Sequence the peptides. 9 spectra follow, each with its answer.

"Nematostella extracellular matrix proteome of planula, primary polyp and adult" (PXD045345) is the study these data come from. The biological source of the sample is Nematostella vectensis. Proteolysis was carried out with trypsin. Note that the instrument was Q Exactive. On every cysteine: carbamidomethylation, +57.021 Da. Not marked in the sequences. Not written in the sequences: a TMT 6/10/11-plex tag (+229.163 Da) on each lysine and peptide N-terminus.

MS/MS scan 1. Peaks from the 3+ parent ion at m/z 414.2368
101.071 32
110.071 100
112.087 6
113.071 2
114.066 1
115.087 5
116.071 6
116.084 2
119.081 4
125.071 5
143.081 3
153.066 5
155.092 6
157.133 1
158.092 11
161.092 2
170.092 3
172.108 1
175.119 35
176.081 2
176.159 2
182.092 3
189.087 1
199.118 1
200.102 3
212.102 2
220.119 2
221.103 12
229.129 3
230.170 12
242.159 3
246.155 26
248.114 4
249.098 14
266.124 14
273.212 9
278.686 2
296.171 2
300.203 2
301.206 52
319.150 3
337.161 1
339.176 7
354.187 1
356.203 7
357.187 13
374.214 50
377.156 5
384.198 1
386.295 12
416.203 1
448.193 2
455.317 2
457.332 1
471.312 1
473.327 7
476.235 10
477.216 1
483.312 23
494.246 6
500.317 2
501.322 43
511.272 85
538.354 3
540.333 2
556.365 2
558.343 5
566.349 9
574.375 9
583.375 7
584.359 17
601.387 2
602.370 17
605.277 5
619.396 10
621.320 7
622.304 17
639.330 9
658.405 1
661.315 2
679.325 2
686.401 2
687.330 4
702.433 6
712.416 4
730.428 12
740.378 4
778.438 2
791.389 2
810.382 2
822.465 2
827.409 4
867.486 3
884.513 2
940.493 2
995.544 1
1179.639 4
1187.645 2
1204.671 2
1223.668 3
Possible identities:
1) ALSTQHQAR 0.99
Theoretical neutral mass: 1239.6887 Da
Explained intensity: 75%
Source protein: Endoplasmic reticulum chaperone BIP (NEMVEDRAFT_v1g216823, A7SSL5)
Residues: 302-310
Assignments:
101.071: imm. Q
110.071: imm. H
112.087: imm. R-NH3
158.092: y1-NH3
161.092: int(ST-CO)
172.108: int(QA-CO)
175.119: y1
189.087: int(ST)
200.102: int(QA)
229.129: y2-NH3
230.170: intact tag
246.155: y2
266.124: int(QH)
273.212: a1
301.206: b1
337.161: int(HQA)
356.203: y3-H2O
357.187: y3-NH3
374.214: y3
386.295: a2
473.327: a3
483.312: b3-H2O
494.246: y4-NH3
501.322: b3
511.272: y4
574.375: a4
584.359: b4-H2O
602.370: b4
622.304: y5-NH3
639.330: y5
702.433: a5
712.416: b5-H2O
730.428: b5
740.378: y6
810.382: y7-NH3
827.409: y7
867.486: b6
940.493: y8
995.544: b7

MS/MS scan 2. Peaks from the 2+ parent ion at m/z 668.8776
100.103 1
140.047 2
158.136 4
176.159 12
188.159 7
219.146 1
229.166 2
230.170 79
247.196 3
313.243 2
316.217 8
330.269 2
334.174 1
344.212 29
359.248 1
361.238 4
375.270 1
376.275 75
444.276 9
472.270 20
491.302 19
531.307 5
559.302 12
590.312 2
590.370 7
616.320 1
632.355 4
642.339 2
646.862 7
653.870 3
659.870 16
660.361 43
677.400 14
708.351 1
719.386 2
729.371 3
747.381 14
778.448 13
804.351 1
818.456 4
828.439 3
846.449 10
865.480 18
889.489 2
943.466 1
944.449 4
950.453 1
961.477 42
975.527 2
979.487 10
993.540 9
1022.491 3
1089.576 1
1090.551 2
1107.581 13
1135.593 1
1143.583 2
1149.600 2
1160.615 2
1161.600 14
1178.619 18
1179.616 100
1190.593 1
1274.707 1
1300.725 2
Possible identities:
1) NQSTSVDK 0.99
Theoretical neutral mass: 1335.7400 Da
Explained intensity: 60%
Source protein: Propionyl-CoA carboxylase alpha chain, mitochondrial (NEMVEDRAFT_v1g171935, A7SLP5)
Residues: 521-528
Assignments:
230.170: intact tag
316.217: a1
344.212: b1
359.248: y1-NH3
376.275: y1
444.276: a2
472.270: b2
491.302: y2
531.307: a3
559.302: b3
590.370: y3
642.339: b4-H2O
659.870: parent-H2O++
677.400: y4
719.386: a5
729.371: b5-H2O
747.381: b5
778.448: y5
818.456: a6
828.439: b6-H2O
846.449: b6
865.480: y6
943.466: b7-H2O
944.449: b7-NH3
961.477: b7
975.527: y7-H2O
993.540: y7

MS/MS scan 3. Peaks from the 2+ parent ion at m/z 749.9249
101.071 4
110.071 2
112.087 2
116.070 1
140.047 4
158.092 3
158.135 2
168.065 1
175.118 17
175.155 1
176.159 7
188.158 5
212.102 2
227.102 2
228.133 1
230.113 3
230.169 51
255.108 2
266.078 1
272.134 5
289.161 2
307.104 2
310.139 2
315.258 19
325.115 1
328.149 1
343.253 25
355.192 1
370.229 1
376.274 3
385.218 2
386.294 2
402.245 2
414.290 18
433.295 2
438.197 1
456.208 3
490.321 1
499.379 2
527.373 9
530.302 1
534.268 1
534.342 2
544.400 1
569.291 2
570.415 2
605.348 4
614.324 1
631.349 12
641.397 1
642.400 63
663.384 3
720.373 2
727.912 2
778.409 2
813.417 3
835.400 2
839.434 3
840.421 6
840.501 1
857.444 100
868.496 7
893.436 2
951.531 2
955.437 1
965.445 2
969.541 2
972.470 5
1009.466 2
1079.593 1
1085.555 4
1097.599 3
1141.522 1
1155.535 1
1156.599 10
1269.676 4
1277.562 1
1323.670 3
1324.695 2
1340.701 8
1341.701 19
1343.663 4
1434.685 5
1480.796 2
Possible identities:
1) IAIDPETQINR 0.99
Theoretical neutral mass: 1497.8354 Da
Explained intensity: 77%
Source protein: Voltage-dependent L-type calcium channel subunit alpha (NEMVEDRAFT_v1g88037, A7RNU9)
Residues: 1306-1316
Assignments:
101.071: imm. Q
112.087: imm. R-NH3
158.092: y1-NH3
175.118: y1
212.102: int(TQ-H2O)
227.102: int(PE)
228.133: int(IN)
230.113: int(TQ)
230.169: intact tag
272.134: y2-NH3
289.161: y2
310.139: int(PET-H2O)
315.258: a1
328.149: int(PET)
343.253: b1
385.218: y3-NH3
386.294: a2
402.245: y3
414.290: b2
456.208: int(PETQ)
499.379: a3
527.373: b3
530.302: y4
569.291: int(PETQI)
614.324: y5-NH3
631.349: y5
642.400: b4
839.434: y7-H2O
840.421: y7-NH3
840.501: a6
857.444: y7
868.496: b6
951.531: b7-H2O
955.437: y8-NH3
969.541: b7
972.470: y8
1079.593: b8-H2O
1085.555: y9
1097.599: b8
1156.599: y10

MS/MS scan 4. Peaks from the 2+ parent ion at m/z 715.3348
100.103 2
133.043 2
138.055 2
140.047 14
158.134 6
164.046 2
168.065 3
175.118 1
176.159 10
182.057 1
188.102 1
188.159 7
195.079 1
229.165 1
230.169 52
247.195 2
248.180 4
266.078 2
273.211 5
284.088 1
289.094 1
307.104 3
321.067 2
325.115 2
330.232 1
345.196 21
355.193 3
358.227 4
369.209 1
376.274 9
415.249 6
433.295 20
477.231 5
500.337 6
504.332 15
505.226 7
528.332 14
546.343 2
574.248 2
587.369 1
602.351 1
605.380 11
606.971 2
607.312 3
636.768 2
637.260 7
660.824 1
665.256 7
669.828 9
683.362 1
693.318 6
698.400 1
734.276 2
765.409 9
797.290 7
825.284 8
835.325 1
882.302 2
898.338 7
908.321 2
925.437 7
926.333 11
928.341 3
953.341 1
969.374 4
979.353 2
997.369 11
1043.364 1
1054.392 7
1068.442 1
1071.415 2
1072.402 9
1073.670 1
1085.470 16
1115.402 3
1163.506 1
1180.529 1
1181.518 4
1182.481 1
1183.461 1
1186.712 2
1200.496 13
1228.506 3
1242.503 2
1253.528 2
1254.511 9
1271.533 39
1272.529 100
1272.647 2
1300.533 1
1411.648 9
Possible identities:
1) DCCCTAGK 0.99
Theoretical neutral mass: 1428.6565 Da
Explained intensity: 41%
Source protein: Uncharacterized protein (NEMVEDRAFT_v1g212, A7SBZ1)
Residues: 599-606
Assignments:
133.043: imm. C(cam)
230.169: intact tag
345.196: b1
376.274: y1
433.295: y2
477.231: a2
504.332: y3
505.226: b2
587.369: y4-H2O
605.380: y4
637.260: a3
665.256: b3
765.409: y5
797.290: a4
825.284: b4
898.338: a5
908.321: b5-H2O
925.437: y6
926.333: b5
969.374: a6
979.353: b6-H2O
997.369: b6
1054.392: b7
1068.442: y7-NH3
1085.470: y7

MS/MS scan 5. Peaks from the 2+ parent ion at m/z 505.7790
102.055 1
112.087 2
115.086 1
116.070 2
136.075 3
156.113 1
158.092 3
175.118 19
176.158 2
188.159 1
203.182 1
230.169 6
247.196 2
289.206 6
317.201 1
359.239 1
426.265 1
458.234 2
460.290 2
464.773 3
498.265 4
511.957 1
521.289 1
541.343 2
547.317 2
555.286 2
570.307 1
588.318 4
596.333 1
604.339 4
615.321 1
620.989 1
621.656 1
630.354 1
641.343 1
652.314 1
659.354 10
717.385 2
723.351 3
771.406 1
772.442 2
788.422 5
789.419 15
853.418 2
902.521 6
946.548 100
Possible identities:
1) SM(ox)STAIR 0.99
Theoretical neutral mass: 1009.5429 Da
Explained intensity: 26%
Source protein: Cation-transporting P-type ATPase N-terminal domain-containing protein (NEMVEDRAFT_v1g166011, A7S3I0)
Residues: 553-559
Assignments:
112.087: imm. R-NH3
158.092: y1-NH3
175.118: y1
230.169: intact tag
289.206: a1
317.201: b1
359.239: y3
460.290: y4
547.317: y5
588.318: b4-CH4SO
630.354: y6-CH4SO
652.314: b4
659.354: b5-CH4SO
723.351: b5
772.442: b6-CH4SO

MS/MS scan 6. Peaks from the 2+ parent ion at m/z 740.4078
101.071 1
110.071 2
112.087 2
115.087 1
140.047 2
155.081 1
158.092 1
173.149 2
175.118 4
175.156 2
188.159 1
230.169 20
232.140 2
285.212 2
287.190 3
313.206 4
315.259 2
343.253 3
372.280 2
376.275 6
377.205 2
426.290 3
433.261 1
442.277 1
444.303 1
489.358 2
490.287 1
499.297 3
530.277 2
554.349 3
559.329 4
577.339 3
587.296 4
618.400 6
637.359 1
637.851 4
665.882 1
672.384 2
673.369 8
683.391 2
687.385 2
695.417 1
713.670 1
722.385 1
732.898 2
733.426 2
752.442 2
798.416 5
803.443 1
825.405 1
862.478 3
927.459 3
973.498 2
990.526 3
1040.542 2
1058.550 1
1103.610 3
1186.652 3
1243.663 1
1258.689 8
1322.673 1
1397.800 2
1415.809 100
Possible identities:
1) M(ox)LQEDELK 0.90
Theoretical neutral mass: 1478.8056 Da
Explained intensity: 25%
Assignments:
101.071: imm. Q
230.169: intact tag
376.275: y1
377.205: b1
426.290: b2-CH4SO
489.358: y2
490.287: b2
554.349: b3-CH4SO
618.400: y3
683.391: b4-CH4SO
733.426: y4
798.416: b5-CH4SO
927.459: b6-CH4SO
973.498: y6-NH3
990.526: y6
1040.542: b7-CH4SO
1103.610: y7

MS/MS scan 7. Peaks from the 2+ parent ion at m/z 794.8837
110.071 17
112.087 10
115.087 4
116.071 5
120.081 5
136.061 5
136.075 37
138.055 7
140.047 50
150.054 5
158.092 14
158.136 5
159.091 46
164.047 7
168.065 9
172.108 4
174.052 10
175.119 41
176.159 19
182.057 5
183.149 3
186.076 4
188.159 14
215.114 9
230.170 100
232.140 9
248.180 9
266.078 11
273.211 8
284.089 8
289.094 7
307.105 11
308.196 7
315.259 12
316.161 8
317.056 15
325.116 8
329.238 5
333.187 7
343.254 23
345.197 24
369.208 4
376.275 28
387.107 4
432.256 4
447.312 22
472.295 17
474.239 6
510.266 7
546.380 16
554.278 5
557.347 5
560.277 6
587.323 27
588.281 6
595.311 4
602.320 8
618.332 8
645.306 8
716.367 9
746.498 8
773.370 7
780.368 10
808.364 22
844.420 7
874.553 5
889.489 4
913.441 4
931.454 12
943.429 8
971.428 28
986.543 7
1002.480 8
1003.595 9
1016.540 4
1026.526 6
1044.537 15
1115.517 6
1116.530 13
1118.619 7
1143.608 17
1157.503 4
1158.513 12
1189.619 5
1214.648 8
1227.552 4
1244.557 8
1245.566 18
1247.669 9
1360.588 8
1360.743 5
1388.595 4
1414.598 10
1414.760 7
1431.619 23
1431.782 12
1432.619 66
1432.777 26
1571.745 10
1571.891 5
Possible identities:
1) DENGYYWVTGR 0.99
Theoretical neutral mass: 1587.7521 Da
Explained intensity: 34%
Source protein: acetate--CoA ligase (NEMVEDRAFT_v1g184779, A7S2B4)
Residues: 543-553
Assignments:
112.087: imm. R-NH3
136.075: imm. Y
158.092: y1-NH3
159.091: imm. W
175.119: y1
215.114: y2-NH3
230.170: intact tag
232.140: y2
316.161: y3-NH3
333.187: y3
345.197: b1
432.256: y4
474.239: b2
588.281: b3
618.332: y5
645.306: b4
780.368: a5
808.364: b5
943.429: a6
971.428: b6
1115.517: y9
1157.503: b7
1244.557: y10

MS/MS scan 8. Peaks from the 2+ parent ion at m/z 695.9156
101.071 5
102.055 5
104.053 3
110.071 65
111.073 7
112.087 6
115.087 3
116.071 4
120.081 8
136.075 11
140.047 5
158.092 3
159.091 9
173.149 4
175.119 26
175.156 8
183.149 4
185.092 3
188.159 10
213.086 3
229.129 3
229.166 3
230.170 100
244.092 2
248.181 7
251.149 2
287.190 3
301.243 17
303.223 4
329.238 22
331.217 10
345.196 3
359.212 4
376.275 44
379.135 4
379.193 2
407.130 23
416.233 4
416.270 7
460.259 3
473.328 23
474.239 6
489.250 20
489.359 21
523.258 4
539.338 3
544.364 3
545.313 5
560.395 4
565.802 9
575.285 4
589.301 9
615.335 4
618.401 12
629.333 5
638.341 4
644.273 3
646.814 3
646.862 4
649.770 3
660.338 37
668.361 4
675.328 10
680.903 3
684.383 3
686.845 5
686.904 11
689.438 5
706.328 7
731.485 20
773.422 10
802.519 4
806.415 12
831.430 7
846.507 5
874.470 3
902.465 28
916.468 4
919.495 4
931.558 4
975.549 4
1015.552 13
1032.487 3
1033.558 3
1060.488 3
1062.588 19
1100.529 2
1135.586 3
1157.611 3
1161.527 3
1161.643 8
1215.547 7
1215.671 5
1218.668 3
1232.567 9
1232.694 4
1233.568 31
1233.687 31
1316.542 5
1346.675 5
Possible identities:
1) VSEDIEIK 0.99
Theoretical neutral mass: 1389.8121 Da
Explained intensity: 40%
Source protein: Ammonium transporter (NEMVEDRAFT_v1g173932, A7SSQ4)
Residues: 413-420
Assignments:
102.055: imm. E
230.170: intact tag
301.243: a1
329.238: b1
376.275: y1
416.270: b2
489.359: y2
545.313: b3
618.401: y3
660.338: b4
686.904: parent-H2O++
731.485: y4
773.422: b5
846.507: y5
874.470: a6
902.465: b6
975.549: y6
1015.552: b7
1062.588: y7

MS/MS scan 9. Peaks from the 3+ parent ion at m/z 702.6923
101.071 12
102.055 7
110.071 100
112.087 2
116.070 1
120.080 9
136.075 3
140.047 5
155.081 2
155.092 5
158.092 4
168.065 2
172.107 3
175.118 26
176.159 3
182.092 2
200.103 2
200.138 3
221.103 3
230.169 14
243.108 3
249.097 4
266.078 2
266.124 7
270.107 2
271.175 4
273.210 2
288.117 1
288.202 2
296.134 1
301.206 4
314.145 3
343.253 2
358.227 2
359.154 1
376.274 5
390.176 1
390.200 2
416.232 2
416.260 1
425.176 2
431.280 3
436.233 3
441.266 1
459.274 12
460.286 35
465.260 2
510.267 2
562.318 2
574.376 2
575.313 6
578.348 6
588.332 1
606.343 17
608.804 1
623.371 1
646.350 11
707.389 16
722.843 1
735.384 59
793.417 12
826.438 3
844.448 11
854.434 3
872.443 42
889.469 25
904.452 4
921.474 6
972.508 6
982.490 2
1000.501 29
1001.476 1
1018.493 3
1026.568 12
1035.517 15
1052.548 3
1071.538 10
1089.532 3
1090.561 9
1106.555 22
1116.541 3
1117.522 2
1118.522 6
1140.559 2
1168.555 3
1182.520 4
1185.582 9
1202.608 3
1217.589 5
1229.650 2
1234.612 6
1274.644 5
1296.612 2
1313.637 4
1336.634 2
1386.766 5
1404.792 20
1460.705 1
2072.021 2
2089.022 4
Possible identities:
1) AGTFEHQANQFADTAIR 0.99
Theoretical neutral mass: 2105.0493 Da
Explained intensity: 77%
Source protein: Vinculin (NEMVEDRAFT_v1g245872, A7SKI3)
Residues: 519-535
Assignments:
101.071: imm. Q
102.055: imm. E
110.071: imm. H
112.087: imm. R-NH3
120.080: imm. F
158.092: y1-NH3
172.107: int(QA-CO)
175.118: y1
200.103: int(QA)
230.169: intact tag
243.108: int(NQ)
266.124: int(HQ)
270.107: int(ADT-H2O)
271.175: y2-NH3
273.210: a1
288.117: int(ADT)
288.202: y2
301.206: b1
314.145: int(QAN)
358.227: b2
359.154: int(ADTA)
390.176: int(NQF)
431.280: a3
441.266: b3-H2O
459.274: b3
460.286: y4
575.313: y5
578.348: a4
588.332: b4-H2O
606.343: b4
608.804: y11-H2O++
646.350: y6
707.389: a5
735.384: b5
793.417: y7
844.448: a6
854.434: b6-H2O
872.443: b6
904.452: y8-NH3
921.474: y8
972.508: a7
982.490: b7-H2O
1000.501: b7
1018.493: y9-NH3
1035.517: y9
1071.538: b8
1089.532: y10-NH3
1106.555: y10
1168.555: b9-NH3
1185.582: b9
1217.589: y11-NH3
1234.612: y11
1296.612: b10-NH3
1313.637: b10
1460.705: b11